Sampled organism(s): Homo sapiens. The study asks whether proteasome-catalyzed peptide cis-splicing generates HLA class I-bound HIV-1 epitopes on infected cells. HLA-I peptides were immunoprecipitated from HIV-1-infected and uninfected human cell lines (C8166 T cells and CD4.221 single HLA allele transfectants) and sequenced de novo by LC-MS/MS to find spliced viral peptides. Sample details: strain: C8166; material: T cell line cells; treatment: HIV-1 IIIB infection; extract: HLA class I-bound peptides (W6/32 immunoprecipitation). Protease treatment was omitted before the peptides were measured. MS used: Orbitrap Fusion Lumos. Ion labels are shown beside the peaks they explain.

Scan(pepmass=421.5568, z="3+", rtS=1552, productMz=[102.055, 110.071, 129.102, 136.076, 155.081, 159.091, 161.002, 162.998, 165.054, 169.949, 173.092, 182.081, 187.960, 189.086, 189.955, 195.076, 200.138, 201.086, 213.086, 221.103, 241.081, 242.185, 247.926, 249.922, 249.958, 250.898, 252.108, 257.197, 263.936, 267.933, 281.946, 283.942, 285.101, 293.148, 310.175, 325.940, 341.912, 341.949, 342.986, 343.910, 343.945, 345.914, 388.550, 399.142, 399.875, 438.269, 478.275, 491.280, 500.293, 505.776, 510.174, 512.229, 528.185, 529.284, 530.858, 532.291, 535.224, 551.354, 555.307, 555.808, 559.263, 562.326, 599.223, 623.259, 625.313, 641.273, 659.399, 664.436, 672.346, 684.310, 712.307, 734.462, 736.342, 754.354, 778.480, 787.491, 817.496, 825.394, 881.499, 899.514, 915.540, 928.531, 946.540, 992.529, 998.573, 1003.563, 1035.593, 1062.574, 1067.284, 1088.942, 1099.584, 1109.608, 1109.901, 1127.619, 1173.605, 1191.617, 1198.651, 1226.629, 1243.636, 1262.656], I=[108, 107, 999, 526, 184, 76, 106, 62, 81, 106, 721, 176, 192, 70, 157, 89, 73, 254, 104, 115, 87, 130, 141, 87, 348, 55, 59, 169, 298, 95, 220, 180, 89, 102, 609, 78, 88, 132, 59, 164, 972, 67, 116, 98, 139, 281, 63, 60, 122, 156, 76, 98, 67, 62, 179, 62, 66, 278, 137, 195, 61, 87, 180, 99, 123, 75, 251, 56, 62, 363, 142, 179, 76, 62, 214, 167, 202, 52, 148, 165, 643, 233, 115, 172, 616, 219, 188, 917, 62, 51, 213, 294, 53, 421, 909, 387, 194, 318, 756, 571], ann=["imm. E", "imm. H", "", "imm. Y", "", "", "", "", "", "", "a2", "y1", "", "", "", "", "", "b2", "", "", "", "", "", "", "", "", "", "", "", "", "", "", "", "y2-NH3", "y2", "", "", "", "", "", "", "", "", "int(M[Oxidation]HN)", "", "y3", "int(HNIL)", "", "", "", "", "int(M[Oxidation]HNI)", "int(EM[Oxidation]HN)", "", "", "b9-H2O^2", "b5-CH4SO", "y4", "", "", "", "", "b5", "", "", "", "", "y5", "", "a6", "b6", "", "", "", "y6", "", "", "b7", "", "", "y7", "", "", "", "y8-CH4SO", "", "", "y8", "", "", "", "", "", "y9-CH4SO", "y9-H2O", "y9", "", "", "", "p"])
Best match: AEM[Oxidation]HNILKKY
Certainty: high, 99%
Modified residues: oxidation on M3 | Monoisotopic mass: 1261.6489 Da | Error: -0.3 ppm | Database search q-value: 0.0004 | Observed mass: 1261.649 Da | Order not fixed by the main ion series: none